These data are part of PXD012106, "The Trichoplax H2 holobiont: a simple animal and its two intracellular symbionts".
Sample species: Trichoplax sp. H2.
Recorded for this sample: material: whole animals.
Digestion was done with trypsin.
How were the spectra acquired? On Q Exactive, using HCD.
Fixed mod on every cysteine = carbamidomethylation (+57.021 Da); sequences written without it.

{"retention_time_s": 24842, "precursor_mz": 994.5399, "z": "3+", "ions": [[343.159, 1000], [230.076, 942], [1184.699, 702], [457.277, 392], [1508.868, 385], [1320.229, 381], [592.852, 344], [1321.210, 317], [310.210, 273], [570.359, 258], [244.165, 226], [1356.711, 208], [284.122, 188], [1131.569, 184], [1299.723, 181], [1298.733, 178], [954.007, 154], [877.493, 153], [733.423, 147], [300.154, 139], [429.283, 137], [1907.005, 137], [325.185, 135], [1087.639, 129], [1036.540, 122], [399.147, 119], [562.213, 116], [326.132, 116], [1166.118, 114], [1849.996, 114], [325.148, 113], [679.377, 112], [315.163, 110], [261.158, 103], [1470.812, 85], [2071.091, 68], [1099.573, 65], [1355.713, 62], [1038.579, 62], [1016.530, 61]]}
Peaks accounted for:
mz,ion
679.377,y5
877.493,y7
1087.639,y9
1184.699,y10
592.852,y10++
1298.733,y11
1508.868,y13
1849.996,y16
1907.005,y17
954.007,y17++
1320.229,y23++
230.076,b2
343.159,b3
325.148,b3-H2O
326.132,b3-NH3
315.163,a3
261.158,internal IF
284.122,internal GPE
310.210,internal IPV
325.185,internal PIN
399.147,internal GPED
457.277,internal PVIF
570.359,internal PVIFI
733.423,internal PVIFIY
Candidates: {"NDIPVIFIYGPEDPINPPIVVQEFKK": "good, 90%"}
Chemical formula: C142H217N31O39 | Theoretical neutral mass: 2980.5950 Da | Precursor mass error: +1.0 ppm | Share of listed intensity explained: 76% | Bonds covered: 10 of 25 | Neutral mass: 2980.598 Da | Residues the ladder does not order: N1-D2, P4-Y9, P11-D13, P14-I15, P18-I19, Q22-K26